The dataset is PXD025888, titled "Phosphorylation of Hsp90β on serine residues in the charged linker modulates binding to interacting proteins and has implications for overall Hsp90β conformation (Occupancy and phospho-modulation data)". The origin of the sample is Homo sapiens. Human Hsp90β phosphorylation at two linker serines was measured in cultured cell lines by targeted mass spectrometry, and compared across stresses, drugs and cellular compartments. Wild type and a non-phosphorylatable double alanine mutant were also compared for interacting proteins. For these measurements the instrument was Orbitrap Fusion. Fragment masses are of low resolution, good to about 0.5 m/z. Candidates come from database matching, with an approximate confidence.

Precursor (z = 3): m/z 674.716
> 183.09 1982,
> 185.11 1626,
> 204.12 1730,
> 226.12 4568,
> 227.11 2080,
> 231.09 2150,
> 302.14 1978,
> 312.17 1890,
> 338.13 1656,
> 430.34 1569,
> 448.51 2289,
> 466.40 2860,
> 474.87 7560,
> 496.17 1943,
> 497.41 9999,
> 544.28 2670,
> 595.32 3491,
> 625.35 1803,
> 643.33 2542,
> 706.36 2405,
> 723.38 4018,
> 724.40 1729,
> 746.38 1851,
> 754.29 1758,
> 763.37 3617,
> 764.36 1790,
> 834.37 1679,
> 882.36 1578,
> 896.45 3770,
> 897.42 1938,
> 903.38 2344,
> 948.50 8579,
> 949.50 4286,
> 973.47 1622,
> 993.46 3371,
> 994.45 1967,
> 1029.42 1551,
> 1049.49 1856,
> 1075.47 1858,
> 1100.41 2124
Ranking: unknown
Observed mass: 2021.126 Da